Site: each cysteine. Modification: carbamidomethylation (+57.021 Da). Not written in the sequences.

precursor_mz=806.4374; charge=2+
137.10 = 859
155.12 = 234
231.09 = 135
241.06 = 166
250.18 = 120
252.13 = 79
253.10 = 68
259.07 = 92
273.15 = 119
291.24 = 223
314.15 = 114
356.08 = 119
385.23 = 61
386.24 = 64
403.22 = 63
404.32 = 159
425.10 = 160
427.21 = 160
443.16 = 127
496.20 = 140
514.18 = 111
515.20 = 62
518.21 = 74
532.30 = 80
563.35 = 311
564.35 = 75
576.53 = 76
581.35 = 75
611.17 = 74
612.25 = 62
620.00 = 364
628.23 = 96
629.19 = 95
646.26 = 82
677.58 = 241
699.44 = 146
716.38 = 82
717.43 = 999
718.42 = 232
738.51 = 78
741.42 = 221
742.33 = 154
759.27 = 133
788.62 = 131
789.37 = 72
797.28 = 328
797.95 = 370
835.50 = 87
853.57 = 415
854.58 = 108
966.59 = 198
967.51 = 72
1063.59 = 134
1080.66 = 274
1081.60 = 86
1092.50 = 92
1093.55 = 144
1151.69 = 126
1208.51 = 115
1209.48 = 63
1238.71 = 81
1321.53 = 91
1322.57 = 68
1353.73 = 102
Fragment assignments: 155.12 y1; 291.24 y2; 404.32 y3; 717.43 y6; 853.57 y7; 427.21 y7^2+; 966.59 y8; 1080.66 y9; 1151.69 y10; 576.53 y10^2+; 1238.71 y11; 620.00 y11^2+; 1353.73 y12; 677.58 y12^2+; 259.07 b2; 646.26 b6; 759.27 b7; 1208.51 b11; 1321.53 b12; 137.10 y1-H2O; 273.15 y2-H2O; 386.24 y3-H2O; 699.44 y6-H2O; 835.50 y7-H2O; 241.06 b2-H2O; 356.08 b3-H2O; 443.16 b4-H2O; 514.18 b5-H2O; 628.23 b6-H2O; 231.09 a2; 797.28 precursor-H2O^2+; 718.42 y6 iso1; 854.58 y7 iso1; 967.51 y8 iso1; 1081.60 y9 iso1; 1209.48 b11 iso1; 1322.57 b12 iso1
Peptide candidates:
#1 EEDSANLK[Label:13C(6)15N(2)]PSELK[Label:13C(6)15N(2)]K[Label:13C(6)15N(2)], near certain
Calculated monoisotopic mass: 1610.8578 Da; Matched intensity: 69%; Backbone bonds with an ion: 10 of 13; From protein: CD2-associated protein (CD2AP, Q9Y5K6); Residues: 524-537

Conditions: The sample analysed here came from Homo sapiens. Instrument for these spectra: Orbitrap Fusion. Fragment masses are of low resolution, good to about 0.5 m/z.